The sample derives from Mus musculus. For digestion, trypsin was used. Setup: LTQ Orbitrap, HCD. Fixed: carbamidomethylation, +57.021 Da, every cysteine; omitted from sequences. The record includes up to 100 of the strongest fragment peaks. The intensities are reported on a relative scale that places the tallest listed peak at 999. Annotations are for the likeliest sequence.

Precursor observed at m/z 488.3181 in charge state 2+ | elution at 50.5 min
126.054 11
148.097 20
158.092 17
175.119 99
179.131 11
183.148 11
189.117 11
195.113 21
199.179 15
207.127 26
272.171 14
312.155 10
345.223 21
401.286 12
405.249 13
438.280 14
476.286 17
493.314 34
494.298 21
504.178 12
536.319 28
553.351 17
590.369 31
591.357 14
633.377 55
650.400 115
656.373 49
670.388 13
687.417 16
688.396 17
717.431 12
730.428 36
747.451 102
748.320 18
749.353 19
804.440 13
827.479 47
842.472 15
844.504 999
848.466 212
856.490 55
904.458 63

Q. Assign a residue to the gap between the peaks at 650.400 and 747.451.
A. The gap amounts to 97.051; the matching residue is proline (P) at residue mass 97.053.

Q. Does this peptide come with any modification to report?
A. Yes. Present: a deuterated dimethyl label on the N-terminus.

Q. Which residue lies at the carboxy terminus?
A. Arginine, i.e. R.

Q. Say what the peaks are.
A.
  175.119 y1
  553.351 y5
  650.400 y6
  747.451 y7
  844.504 y8
  158.092 y1-NH3
  438.280 y4-H2O
  536.319 y5-NH3
  633.377 y6-NH3
  730.428 y7-NH3
  827.479 y8-NH3
  195.113 int PP
  405.249 int PPPI
  476.286 int PPPIA

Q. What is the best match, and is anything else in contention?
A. (me2+4)-VPPPPPIAR, probability 90%

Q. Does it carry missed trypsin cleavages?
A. It has none.